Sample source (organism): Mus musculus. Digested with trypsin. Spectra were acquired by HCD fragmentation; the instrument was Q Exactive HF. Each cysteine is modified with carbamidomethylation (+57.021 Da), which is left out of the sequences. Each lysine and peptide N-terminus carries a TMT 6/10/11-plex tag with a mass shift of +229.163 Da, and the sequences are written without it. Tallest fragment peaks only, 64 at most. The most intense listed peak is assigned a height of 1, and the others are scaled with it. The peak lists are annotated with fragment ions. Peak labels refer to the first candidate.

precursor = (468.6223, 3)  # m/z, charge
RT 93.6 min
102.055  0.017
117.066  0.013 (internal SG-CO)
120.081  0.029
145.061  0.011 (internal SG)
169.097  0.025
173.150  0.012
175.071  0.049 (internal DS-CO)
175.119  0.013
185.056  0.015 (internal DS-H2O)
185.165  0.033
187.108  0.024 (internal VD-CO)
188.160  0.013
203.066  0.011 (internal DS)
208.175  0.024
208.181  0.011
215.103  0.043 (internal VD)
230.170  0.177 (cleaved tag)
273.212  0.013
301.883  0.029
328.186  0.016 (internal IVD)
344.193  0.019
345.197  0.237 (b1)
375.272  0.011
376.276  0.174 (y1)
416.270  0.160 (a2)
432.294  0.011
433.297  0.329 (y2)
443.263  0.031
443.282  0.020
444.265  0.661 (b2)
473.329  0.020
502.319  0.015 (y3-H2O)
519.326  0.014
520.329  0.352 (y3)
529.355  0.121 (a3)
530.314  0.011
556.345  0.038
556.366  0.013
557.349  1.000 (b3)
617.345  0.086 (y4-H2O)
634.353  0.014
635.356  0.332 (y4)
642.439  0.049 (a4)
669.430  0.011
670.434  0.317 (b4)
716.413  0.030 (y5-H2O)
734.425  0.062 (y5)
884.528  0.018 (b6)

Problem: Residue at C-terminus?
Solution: It is lysine (K).

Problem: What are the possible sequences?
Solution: DVIIVDSGK
Match probability: 0.99

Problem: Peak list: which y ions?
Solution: y1, y2, y3, y4 and y5.